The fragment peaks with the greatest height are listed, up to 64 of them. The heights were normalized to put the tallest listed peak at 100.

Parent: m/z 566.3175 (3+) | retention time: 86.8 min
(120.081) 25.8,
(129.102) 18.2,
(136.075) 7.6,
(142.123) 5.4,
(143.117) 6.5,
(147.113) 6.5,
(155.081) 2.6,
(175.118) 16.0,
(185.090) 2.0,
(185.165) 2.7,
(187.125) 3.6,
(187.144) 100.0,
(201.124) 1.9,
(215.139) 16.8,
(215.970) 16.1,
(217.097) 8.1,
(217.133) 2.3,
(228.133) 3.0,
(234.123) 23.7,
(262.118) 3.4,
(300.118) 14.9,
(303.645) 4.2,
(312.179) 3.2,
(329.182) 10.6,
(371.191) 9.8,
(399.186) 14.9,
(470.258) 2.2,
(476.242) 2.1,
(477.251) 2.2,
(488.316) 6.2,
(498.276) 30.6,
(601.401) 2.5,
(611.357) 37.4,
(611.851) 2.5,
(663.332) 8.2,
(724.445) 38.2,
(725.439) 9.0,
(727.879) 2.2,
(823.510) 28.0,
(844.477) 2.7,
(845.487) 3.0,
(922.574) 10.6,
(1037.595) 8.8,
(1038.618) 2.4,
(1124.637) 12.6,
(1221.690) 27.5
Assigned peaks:
| m/z | ion |
|---|---|
| 120.081 | F immonium |
| 175.118 | y_1+ |
| 185.090 | int PS |
| 187.144 | a_2+ |
| 201.124 | int IS |
| 215.139 | b_2+ |
| 228.133 | int IN |
| 234.123 | int NF-CO |
| 262.118 | int NF |
| 300.118 | int PSD |
| 312.179 | y_2+ |
| 329.182 | b_3+ |
| 399.186 | int PSDV |
| 476.242 | b_4+ |
| 498.276 | y_4+ |
| 611.357 | y_5+ |
| 724.445 | y_6+ |
| 823.510 | y_7+ |
| 922.574 | y_8+ |
| 1037.595 | y_9+ |
| 1124.637 | y_10+ |
| 1221.690 | y_11+ |
Candidate peptides: {"TINFPSDVVLISVHR": 0.99}
Elemental formula: C77H125N21O22 | Theoretical neutral mass: 1695.9308 Da | Precursor mass error: -0.1 ppm | Source protein: Trk system potassium uptake protein TrkA (IGS65_000925, A0AAX1K3D4) | Precursor neutral mass: 1695.931 Da | Residues whose order the peaks leave open: T1-I2, S12-V13

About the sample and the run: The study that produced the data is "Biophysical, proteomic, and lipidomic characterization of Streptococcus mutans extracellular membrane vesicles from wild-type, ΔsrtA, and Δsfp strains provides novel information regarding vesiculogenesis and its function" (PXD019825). organism=Streptococcus mutans serotype C. Recorded for this sample: material: cytoplasmic membrane; medium: Terleckyj defined medium; genotype: srtA deletion. The enzyme used for digestion was trypsin. The instrument was Q Exactive HF.